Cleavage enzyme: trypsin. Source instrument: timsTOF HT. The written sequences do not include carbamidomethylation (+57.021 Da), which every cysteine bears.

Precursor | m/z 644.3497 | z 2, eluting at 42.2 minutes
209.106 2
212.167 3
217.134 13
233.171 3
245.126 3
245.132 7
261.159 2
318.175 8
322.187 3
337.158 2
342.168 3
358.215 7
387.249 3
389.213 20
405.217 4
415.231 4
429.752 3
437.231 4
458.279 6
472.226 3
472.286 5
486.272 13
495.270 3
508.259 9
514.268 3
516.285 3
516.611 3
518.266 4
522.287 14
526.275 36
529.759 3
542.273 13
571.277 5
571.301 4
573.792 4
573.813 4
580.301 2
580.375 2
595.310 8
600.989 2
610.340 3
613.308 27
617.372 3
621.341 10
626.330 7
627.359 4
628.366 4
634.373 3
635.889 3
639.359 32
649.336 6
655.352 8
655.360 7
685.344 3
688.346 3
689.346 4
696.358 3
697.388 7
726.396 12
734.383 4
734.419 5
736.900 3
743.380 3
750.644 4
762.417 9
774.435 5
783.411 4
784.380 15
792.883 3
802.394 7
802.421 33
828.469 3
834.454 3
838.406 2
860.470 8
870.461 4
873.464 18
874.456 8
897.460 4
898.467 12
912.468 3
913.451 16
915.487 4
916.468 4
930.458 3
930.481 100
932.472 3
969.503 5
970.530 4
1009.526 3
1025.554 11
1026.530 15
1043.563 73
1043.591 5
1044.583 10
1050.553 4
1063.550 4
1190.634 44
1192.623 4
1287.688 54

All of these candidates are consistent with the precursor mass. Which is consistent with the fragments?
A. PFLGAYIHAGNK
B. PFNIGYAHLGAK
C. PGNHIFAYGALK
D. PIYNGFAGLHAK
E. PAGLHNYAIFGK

A, namely PFLGAYIHAGNK.

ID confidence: 99%
Labelled peaks: y2 at 261.16 | y3 at 318.18 | y4 at 389.21 | y5 at 526.28 | y6 at 639.36 | y7 at 802.42 | y8 at 873.46 | y8++ at 437.23 | y9 at 930.48 | y10 at 1043.56 | y10++ at 522.29 | y11 at 1190.63 | b2 at 245.13 | b3 at 358.22 | b4 at 415.23 | b5 at 486.27 | b6 at 649.34 | b7 at 762.42 | b9 at 970.53 | b10++ at 514.27 | b11++ at 571.30 | y9-NH3 at 913.45 | y10-NH3 at 1026.53 | b10-H2O at 1009.53 | a2 at 217.13 | a5 at 458.28 | a6 at 621.34 | precursor at 1287.69 | int HA at 209.11 | int IHA at 322.19 | int LGAY at 405.22